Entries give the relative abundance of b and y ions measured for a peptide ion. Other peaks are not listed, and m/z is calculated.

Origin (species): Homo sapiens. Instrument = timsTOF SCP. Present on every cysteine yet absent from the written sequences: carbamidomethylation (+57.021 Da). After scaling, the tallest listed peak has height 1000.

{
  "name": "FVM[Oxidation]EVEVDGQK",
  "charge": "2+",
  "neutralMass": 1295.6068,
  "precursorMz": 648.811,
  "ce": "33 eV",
  "x": [247.144, 394.180, 447.220, 523.222, 546.288, 675.331, 774.399, 903.442, 1050.477],
  "height": [521, 497, 544, 404, 719, 374, 532, 281, 1000],
  "ion": ["b2", "b3", "y4", "b4", "y5", "y6", "y7", "y8", "y9"]
}

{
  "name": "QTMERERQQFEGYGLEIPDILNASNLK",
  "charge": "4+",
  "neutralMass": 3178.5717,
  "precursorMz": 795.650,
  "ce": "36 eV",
  "x": [374.240, 461.272, 532.309, 542.803, 599.346, 646.352, 759.436, 775.340, 870.892, 927.434, 987.547, 991.955, 1048.497, 1084.600],
  "height": [273, 412, 394, 491, 667, 303, 376, 200, 691, 430, 249, 1000, 770, 424],
  "ion": ["y3", "y4", "y5", "y10++", "y11++", "y6", "y7", "b6", "b14++", "b15++", "y9", "b16++", "b17++", "y10"]
}

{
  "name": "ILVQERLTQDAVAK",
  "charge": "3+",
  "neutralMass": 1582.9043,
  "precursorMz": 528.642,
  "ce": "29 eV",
  "x": [227.175, 317.218, 326.244, 388.255, 501.291, 503.282, 565.812, 598.835, 629.841, 631.341, 679.375, 732.389, 735.917, 739.446],
  "height": [252, 255, 133, 250, 163, 154, 239, 239, 211, 147, 1000, 108, 771, 151],
  "ion": ["b2", "y3", "b3", "y4", "y9++", "y5", "y10++", "b10++", "y11++", "y6", "y12++", "y7", "y13++", "b6"]
}

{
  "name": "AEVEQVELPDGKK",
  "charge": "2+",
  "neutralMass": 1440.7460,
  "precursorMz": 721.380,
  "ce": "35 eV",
  "x": [275.208, 300.155, 332.229, 429.198, 447.256, 544.309, 557.257, 656.325, 657.393, 785.368, 786.436, 885.504, 898.452, 1013.563, 1142.605],
  "height": [560, 340, 456, 665, 602, 1000, 361, 335, 560, 424, 340, 366, 345, 445, 251],
  "ion": ["y2", "b3", "y3", "b4", "y4", "y5", "b5", "b6", "y6", "b7", "y7", "y8", "b8", "y9", "y10"]
}

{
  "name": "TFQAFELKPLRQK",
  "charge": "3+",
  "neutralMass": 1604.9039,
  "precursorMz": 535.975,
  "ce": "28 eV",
  "x": [579.853, 615.372, 641.409, 679.401, 724.330, 882.588],
  "height": [1000, 892, 457, 604, 341, 535],
  "ion": ["y9++", "y10++", "y5", "y11++", "b6", "y7"]
}